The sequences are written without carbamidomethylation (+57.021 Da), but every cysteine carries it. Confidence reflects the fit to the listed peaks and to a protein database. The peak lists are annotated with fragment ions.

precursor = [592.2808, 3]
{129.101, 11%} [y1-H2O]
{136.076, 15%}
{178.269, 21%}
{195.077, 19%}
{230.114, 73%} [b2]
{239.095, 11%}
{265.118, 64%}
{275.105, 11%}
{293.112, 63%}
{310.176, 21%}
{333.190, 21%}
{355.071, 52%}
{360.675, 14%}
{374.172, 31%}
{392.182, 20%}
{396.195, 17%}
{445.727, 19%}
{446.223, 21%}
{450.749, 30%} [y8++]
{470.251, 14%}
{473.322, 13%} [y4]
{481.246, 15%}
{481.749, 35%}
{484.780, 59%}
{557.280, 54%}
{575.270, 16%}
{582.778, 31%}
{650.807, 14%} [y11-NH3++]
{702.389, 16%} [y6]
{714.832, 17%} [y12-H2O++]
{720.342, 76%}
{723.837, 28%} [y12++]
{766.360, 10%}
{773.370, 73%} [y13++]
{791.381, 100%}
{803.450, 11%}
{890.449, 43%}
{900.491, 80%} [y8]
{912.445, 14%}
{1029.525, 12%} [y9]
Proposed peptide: TQVEQCEPTNDAVRK, near certain
Chemical formula: C71H119N23O28S
Theoretical neutral mass: 1773.8316 Da
Mass error: -6.2 ppm
Matched intensity: 29%
Cleavages seen: 6 of 14
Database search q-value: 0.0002
Precursor neutral mass: 1773.821 Da
Order not shown by the fragments: T1-Q2, E4-C6, P8-T9, N10-D11, A12-K15

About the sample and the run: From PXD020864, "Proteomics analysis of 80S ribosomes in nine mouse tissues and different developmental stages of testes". Organism(s): Mus musculus. Sample details: material: liver; time: adult; extract: 80S ribosome (monosome) proteins. Digest: trypsin. How were the spectra acquired? On Orbitrap Fusion Lumos, using HCD.